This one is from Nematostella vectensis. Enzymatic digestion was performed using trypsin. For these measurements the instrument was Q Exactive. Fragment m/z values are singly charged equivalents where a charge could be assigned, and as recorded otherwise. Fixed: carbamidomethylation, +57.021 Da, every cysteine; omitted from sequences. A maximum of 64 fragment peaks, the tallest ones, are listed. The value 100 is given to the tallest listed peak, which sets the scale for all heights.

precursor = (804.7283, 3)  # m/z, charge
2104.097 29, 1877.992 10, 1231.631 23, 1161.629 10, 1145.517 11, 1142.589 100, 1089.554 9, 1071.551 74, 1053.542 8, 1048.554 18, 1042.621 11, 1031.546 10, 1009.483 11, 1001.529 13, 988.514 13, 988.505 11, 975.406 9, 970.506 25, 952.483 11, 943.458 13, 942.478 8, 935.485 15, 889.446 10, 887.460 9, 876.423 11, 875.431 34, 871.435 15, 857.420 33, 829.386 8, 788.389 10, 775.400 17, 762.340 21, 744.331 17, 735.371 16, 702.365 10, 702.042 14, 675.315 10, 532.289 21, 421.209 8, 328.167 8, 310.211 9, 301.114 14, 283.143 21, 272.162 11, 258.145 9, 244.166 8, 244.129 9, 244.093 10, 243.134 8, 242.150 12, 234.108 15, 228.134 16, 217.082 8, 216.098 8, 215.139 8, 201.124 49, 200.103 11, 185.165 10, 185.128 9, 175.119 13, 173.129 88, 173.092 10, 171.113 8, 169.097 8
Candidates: {"TVGSSMAQLLTAAAQGNESYTGIAA": "90%"}
Formula: C101H166N28O38S
Bond coverage: 7 of 24
Specificity: one end was not made by the enzyme
Residues the ladder does not order: T1-V2, S4-Q8, A14-A25
Assigned peaks:
2104.097 29 unknown, 1877.992 10 unknown, 1231.631 23 b13, 1161.629 10 unknown, 1145.517 11 unknown, 1142.589 100 b12-H2O, 1089.554 9 b11, 1071.551 74 b11-H2O, 1053.542 8 unknown, 1048.554 18 unknown, 1042.621 11 unknown, 1031.546 10 unknown, 1009.483 11 unknown, 1001.529 13 unknown, 988.514 13 b10, 988.505 11 unknown, 975.406 9 unknown, 970.506 25 b10-H2O, 952.483 11 unknown, 943.458 13 unknown, 942.478 8 unknown, 935.485 15 unknown, 889.446 10 unknown, 887.460 9 unknown, 876.423 11 unknown, 875.431 34 b9, 871.435 15 unknown, 857.420 33 b9-H2O, 829.386 8 unknown, 788.389 10 unknown, 775.400 17 unknown, 762.340 21 b8, 744.331 17 b8-H2O, 735.371 16 unknown, 702.365 10 unknown, 702.042 14 unknown, 675.315 10 unknown, 532.289 21 unknown, 421.209 8 unknown, 328.167 8 unknown, 310.211 9 unknown, 301.114 14 internal GNE, 283.143 21 unknown, 272.162 11 internal TGI, 258.145 9 b3, 244.166 8 unknown, 244.129 9 internal VGS, 244.093 10 internal NE, 243.134 8 unknown, 242.150 12 internal QL, 234.108 15 unknown, 228.134 16 unknown, 217.082 8 internal ES, 216.098 8 internal NE-CO, 215.139 8 internal LT, 201.124 49 b2, 200.103 11 internal AQ, 185.165 10 unknown, 185.128 9 internal IA, 175.119 13 unknown, 173.129 88 a2, 173.092 10 internal TA, 171.113 8 internal GI, 169.097 8 unknown